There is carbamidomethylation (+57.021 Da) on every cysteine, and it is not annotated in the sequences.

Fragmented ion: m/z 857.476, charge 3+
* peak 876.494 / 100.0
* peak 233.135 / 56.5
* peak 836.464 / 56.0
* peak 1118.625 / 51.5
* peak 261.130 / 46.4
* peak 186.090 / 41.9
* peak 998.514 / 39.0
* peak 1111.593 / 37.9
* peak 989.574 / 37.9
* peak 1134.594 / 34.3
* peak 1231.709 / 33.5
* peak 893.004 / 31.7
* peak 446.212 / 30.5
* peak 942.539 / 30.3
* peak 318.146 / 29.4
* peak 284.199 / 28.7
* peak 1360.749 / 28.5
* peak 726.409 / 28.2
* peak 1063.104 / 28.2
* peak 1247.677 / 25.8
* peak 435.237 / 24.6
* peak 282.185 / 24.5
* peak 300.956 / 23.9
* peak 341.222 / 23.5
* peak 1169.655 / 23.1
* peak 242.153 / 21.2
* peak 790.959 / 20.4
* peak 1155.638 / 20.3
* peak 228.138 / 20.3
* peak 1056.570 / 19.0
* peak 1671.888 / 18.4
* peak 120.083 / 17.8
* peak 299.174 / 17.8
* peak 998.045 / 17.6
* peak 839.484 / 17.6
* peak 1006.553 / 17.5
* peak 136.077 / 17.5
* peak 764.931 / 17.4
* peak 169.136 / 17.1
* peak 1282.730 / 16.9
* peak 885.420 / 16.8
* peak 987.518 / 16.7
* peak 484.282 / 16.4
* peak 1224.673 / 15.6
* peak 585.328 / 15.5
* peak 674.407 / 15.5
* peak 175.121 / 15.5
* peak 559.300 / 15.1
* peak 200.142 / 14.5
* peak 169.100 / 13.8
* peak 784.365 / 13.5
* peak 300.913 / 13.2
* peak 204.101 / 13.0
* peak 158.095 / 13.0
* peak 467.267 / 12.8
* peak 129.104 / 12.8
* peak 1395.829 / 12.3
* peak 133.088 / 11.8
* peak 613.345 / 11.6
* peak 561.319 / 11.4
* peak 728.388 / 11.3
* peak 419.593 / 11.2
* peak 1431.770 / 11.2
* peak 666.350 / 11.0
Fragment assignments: y(1) = 175.121, y(3) = 435.237, y(6) = 784.365, y(7) = 885.420, y(8) = 998.514, y(9) = 1111.593, y(10) = 1224.673, y(14) = 1671.888, y(14)++ = 836.464, y(15)++ = 893.004, y(16)++ = 942.539, y(17)++ = 1006.553, y(18)++ = 1063.104, y(20)++ = 1155.638, b(2) = 261.130, b(3) = 318.146, b(4) = 446.212, b(5) = 559.300, y(1)-NH3 = 158.095, y(17)-NH3++ = 998.045, y(19)-NH3++ = 1118.625, b(13)-CH4SO = 1395.829, a(2) = 233.135, internal-LGQ = 299.174, internal-LQV = 341.222, internal-PNVHL = 561.319, internal-PNVHLI = 674.407, imm. F = 120.083, imm. Y = 136.077
Candidate peptides:
1) M[+15.9949]LGQLQVLPNVHLILTSFDYPR | high, 99%
PTMs: oxidation on M1; Theoretical neutral mass: 2569.3727 Da; Cleavages seen: 14 of 21; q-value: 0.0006; Protein match: Dihydrofolate synthase/folylpolyglutamate synthase (RAK27_16295, A0AAW9K7N2); Position in protein: 354-375; Neutral mass: 2569.406 Da; Order not shown by the fragments: M1-L2, P9-H12, S17-D19, Y20-P21
Likely also present: GLLAELEIPIYNEIK (2+, m/z 858.00): b(3) = 284.199, b(5) = 484.282, y(5) = 666.350, b(7) = 726.409, y(7) = 876.494, y(8) = 989.574, y(10) = 1231.709, y(11) = 1360.749

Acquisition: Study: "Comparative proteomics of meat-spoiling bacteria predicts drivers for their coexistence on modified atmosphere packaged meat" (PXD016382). Conditions of this sample: material: bacterial cells; medium: meat simulation medium; time: exponential growth phase. The proteins were cleaved with trypsin. Acquisition: HCD on Q Exactive HF-X.